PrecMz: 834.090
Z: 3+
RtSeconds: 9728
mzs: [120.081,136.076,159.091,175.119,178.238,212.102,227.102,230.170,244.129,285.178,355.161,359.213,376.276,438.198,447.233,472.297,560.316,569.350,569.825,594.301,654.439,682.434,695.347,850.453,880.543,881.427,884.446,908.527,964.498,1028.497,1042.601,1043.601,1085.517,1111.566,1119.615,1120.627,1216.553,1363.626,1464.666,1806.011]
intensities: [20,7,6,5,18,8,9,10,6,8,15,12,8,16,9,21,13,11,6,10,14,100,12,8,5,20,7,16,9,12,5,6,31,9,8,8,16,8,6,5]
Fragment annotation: y1 +R = 175.119, y4 +GQS = 447.233, y5 +F = 594.301, y6 +T = 695.347, y7 +W = 881.427, y8 +F = 1028.497, y9 +G = 1085.517, y10 +M = 1216.553, y11 +F = 1363.626, y12 +T = 1464.666, b1 +(tmt)-E = 359.213, b2 +L = 472.297, b3 +P = 569.350, b4 +L = 682.434, b6 +PE = 908.527, b8-H2O = 1119.615, a4 = 654.439, PE internal = 227.102, PEQ internal = 355.161, imm. F = 120.081, imm. W = 159.091, intact tag = 230.170, b8-H2O 13C = 1120.627
Candidates, best first: {"(tmt)-ELPLPEQTFMGFWTFGQSR": 0.99}
Mods: a TMT 6/10/11-plex tag on the N-terminus | Chemical formula: C114[13C]4H171N26[15N]O31S | Theoretical neutral mass: 2499.2460 Da | Intensity explained: 72% | Protein match: VWFA domain-containing protein (VWA8, A0ABI7Y807) | Organism: Felis catus | Precursor neutral mass: 2499.248 Da

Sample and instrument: Sample organism: Felis catus. Sample details: material: kidney medulla. Proteins were cut into peptides with trypsin. Tandem mass spectra were obtained on Orbitrap Fusion Lumos.